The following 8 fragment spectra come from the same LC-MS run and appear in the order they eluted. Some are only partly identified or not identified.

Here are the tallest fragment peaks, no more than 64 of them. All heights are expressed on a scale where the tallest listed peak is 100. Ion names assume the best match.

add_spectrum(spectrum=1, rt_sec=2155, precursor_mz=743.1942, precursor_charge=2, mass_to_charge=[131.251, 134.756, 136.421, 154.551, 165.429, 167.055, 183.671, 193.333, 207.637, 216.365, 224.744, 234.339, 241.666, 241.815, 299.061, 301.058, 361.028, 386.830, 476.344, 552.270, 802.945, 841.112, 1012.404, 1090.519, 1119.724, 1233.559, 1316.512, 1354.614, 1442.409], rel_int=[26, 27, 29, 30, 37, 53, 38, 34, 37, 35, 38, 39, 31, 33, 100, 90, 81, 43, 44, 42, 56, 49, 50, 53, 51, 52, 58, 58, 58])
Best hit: no reliable match

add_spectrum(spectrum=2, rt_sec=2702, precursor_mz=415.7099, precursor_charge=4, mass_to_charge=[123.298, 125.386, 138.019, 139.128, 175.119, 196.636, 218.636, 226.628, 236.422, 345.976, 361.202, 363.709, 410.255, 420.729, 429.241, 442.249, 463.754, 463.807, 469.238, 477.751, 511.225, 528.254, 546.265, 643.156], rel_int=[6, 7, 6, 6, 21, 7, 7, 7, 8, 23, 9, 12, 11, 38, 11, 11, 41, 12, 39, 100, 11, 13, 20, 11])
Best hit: not identified

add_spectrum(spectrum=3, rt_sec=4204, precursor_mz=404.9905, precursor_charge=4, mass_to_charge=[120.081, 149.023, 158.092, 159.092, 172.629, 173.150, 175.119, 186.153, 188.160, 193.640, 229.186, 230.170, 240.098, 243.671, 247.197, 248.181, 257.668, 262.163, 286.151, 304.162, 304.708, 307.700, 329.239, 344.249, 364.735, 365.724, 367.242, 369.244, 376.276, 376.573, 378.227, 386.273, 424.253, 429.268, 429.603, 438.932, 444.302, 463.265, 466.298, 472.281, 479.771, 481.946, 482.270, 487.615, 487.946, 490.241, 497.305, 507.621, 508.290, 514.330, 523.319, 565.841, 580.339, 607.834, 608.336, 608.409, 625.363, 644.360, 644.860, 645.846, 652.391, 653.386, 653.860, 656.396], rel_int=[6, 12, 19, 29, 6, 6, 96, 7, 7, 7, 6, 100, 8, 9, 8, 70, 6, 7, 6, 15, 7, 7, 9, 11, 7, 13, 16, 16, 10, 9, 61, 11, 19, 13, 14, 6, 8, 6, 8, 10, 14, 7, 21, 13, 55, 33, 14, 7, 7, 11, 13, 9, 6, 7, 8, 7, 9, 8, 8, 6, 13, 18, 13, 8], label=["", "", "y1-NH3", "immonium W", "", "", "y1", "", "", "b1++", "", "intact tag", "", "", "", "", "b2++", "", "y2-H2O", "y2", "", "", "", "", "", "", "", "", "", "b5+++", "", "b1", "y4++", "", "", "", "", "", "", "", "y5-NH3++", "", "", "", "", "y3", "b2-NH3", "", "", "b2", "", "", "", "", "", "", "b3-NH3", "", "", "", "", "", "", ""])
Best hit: (+229.16)-RQQQK(+229.16)WER
Confidence in the match: 90%
Runners-up: nothing close
Modifications: a TMT 6/10/11-plex tag on the N-terminus and a TMT 6/10/11-plex tag on K5 | Taxon: Homo sapiens

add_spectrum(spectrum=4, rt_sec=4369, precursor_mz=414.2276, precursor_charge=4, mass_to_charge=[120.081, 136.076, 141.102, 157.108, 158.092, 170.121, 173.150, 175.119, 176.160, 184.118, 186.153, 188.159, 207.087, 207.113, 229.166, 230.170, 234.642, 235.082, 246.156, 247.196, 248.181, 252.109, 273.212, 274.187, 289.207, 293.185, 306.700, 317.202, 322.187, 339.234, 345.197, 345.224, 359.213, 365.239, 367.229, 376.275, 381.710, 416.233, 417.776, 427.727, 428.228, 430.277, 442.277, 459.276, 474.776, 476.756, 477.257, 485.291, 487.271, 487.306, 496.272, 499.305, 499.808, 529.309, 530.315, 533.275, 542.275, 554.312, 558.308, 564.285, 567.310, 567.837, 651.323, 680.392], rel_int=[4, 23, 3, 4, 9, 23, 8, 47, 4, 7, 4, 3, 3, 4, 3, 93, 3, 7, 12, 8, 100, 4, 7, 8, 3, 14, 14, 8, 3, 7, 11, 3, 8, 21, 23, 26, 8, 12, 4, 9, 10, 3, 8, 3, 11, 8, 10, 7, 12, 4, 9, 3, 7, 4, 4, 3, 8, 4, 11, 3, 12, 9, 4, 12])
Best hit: no reliable match

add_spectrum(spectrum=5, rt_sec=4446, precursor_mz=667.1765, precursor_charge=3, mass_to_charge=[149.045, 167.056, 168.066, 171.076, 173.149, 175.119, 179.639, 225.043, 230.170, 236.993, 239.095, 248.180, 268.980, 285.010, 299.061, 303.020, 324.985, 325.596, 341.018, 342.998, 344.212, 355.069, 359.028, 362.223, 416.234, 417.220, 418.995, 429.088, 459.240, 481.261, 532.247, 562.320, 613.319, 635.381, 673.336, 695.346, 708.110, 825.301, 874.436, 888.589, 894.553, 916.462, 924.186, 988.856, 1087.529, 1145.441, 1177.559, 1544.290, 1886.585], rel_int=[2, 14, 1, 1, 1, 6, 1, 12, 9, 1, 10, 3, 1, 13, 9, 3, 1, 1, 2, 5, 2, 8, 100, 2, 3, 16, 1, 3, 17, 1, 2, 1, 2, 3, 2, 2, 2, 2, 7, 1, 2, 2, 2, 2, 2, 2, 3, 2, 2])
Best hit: no confident match

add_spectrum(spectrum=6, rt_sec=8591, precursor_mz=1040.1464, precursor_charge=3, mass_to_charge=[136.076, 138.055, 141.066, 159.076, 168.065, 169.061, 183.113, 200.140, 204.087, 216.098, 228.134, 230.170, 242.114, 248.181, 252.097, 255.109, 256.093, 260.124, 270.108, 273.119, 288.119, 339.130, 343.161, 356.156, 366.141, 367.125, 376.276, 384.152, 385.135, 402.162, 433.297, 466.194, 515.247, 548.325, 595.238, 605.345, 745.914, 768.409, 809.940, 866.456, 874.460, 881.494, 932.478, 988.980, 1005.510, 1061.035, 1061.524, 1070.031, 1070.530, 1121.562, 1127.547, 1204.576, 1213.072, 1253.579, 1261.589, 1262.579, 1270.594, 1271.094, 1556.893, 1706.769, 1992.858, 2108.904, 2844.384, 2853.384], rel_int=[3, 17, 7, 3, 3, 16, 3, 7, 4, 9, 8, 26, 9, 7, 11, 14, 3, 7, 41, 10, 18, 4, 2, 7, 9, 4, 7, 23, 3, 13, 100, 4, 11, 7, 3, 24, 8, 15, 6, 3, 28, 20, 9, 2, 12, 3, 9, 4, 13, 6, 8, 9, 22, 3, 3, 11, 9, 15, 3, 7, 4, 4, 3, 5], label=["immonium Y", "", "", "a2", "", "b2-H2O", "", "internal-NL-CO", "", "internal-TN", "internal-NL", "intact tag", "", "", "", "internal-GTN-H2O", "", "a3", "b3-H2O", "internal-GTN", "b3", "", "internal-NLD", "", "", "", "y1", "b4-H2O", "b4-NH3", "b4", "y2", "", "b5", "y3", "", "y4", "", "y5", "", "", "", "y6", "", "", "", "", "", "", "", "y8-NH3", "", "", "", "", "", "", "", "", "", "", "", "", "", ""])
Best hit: (+42.01)-SGTNLDGNDEFDEQLRM(+15.99)QELYGDGK(+229.16)
Confidence in the match: 90%
Runners-up: nothing close
Modifications: acetylation on the N-terminus, oxidation on M17 and a TMT 6/10/11-plex tag on K25 | Taxon: Homo sapiens

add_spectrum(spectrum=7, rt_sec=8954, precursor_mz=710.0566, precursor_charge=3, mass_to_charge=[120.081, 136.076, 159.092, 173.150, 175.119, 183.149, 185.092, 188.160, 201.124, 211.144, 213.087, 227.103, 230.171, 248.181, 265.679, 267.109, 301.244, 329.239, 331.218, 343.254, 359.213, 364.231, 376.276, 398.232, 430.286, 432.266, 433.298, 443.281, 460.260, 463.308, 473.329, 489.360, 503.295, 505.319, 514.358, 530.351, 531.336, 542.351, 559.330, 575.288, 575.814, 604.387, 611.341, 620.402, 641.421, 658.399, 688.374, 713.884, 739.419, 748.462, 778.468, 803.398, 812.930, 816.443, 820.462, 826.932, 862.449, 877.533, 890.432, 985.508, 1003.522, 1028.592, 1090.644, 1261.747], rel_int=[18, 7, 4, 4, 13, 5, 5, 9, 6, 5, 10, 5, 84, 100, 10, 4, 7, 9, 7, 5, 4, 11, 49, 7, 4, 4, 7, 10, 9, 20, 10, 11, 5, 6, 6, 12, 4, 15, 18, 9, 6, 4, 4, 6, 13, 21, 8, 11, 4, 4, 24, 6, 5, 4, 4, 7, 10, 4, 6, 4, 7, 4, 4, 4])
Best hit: not identified

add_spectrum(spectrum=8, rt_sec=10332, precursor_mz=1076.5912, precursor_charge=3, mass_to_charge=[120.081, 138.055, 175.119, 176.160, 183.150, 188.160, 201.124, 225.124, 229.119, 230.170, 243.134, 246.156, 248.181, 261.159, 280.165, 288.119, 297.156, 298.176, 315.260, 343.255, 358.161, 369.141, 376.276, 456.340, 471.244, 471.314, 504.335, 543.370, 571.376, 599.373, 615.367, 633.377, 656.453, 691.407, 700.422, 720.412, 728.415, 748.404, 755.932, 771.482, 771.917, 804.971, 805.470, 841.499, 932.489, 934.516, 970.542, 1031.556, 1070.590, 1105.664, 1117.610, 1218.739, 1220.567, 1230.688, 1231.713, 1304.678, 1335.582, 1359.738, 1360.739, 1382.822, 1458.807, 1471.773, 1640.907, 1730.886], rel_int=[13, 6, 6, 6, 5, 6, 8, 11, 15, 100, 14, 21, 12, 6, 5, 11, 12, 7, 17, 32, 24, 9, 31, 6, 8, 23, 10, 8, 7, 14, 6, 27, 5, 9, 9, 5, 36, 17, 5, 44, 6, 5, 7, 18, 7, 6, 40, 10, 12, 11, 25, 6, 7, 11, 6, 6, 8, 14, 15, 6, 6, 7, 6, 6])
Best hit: no peptide assigned

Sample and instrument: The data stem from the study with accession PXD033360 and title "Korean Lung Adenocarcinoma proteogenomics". Taxon: Homo sapiens. Recorded for this sample: material: lung tissue; clinical group: never-smoker lung adenocarcinoma without EGFR or ALK alteration; extract: tryptic peptides, high-pH reversed-phase fraction, global proteome; fraction: 1. Protease used: trypsin. Fragmentation was carried out by HCD, with Q Exactive as the instrument.